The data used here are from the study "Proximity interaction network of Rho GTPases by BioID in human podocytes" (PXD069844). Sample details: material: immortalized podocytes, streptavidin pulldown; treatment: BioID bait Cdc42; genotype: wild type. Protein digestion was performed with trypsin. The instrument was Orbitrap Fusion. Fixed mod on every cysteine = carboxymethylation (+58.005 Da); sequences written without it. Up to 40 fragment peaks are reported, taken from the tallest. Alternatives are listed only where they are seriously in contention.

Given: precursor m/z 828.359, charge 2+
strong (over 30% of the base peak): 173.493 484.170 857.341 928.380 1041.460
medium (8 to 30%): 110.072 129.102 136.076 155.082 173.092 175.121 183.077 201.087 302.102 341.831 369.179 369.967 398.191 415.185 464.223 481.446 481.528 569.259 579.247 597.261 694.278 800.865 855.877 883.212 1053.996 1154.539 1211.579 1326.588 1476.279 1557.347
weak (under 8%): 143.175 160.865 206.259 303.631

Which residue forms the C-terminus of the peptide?
Residue: lysine (K).

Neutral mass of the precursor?
Mass (neutral) 1654.703 Da, computed as (m/z − 1.00728) × 2.

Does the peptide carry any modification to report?
No, none.

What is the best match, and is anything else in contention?
EAEDGIIAYDDCGVK (99%)

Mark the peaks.
| m/z | ion |
|---|---|
| 1041.46 | y9 |
| 928.38 | y8 |
| 857.34 | y7 |
| 484.17 | b5-18 |
| 183.08 | b2-18 |
| 129.10 | y1-18 |
| 694.28 | y6 |
| 302.10 | int. EDG |
| 579.25 | y5 |
| 464.22 | y4 |
| 201.09 | b2 |
| 569.26 | y10-17(2+) |
| 1326.59 | y12 |
| 1211.58 | y11 |
| 597.26 | b6-18 |
| 173.09 | a2 |
| 136.08 | imm. Y |
| 1154.54 | y10 |
| 415.19 | int. EDGI |